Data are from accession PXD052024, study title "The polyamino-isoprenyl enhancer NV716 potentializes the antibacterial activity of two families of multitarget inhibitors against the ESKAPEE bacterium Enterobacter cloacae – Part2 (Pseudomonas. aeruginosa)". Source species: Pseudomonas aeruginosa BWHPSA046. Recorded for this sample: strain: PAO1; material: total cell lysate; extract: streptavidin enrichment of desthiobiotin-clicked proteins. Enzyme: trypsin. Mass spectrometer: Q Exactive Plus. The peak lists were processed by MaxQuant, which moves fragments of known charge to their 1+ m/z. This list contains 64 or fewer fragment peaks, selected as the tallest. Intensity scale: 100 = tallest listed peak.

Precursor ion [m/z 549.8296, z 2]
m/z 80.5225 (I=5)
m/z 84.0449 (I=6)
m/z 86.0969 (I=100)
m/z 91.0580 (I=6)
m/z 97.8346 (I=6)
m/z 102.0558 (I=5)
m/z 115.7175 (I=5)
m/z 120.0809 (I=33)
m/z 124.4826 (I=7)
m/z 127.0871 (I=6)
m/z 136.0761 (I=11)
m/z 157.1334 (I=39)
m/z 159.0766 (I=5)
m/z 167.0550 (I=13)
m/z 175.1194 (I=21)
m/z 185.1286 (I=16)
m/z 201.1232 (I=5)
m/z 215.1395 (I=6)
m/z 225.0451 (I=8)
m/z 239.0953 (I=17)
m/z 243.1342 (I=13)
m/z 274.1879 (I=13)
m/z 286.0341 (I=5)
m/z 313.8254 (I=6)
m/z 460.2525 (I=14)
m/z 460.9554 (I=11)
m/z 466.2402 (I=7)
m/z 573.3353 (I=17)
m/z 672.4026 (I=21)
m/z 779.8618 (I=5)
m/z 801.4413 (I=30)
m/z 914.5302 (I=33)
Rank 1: AILEVLGEVR - 50%; ALLEVLGEVR - 50%
Measured neutral mass: 1097.645 Da
Explained peaks (first sequence): y1 +R = 175.1194, y2 +V = 274.1879, y4 +GE = 460.2525, y5 +L = 573.3353, y6 +V = 672.4026, y7 +E = 801.4413, y8 +L = 914.5302, b2 +AI = 185.1286, a2 = 157.1334, int LE-28 = 215.1395, int LE = 243.1342, E-18 immonium = 84.0449, L/I immonium = 86.0969, E immonium = 102.0558